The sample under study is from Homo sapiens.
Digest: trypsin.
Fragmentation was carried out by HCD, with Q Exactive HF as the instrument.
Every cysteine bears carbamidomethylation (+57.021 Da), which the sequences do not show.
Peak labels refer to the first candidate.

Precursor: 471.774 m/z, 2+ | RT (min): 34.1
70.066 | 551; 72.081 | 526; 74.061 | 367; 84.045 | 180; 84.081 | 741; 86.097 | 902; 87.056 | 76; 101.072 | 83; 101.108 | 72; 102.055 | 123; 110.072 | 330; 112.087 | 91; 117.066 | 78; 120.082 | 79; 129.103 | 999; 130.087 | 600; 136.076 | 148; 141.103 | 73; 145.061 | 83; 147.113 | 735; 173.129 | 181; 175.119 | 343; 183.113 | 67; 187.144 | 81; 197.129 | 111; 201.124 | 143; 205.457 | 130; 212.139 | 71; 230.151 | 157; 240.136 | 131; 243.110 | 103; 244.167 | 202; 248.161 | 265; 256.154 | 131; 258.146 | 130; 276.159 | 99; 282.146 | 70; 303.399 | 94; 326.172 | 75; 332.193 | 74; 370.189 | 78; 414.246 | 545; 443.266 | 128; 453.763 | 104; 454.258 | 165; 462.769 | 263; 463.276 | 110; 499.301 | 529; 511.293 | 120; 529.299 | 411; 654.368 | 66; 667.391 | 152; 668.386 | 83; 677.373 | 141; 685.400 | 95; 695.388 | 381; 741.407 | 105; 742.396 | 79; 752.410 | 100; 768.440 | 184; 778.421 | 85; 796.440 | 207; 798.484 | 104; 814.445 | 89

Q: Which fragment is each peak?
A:
147.113: y1+ +K
248.161: y2+ +T
529.299: y5+ +PPS
685.400: y6+ +R
798.484: y7+ +L
443.266: y8++ +S
145.061: b2+ +GS
258.146: b3+ +L
414.246: b4+ +R
511.293: b5+ +P
256.154: b5++
695.388: b7+ +PS
796.440: b8+ +T
129.103: y1-H2O+
130.087: y1-NH3+
667.391: y6-H2O+
240.136: b3-H2O+
677.373: b7-H2O+
778.421: b8-H2O+
117.066: a2+
230.151: a3+
768.440: a8+
462.769: parent-H2O++
173.129: int SL-CO
183.113: int SL-H2O
201.124: int SL
282.146: int PPS
70.066: imm(P)
74.061: imm(T)
84.081: imm(K-NH3)
86.097: imm(L/I)
101.108: imm(K)
112.087: imm(R-NH3)

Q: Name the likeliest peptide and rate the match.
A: GSLRPPSTK [0.99]

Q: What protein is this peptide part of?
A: NHS-like protein 1 (NHSL1, Q5SYE7), residues 1053 to 1061.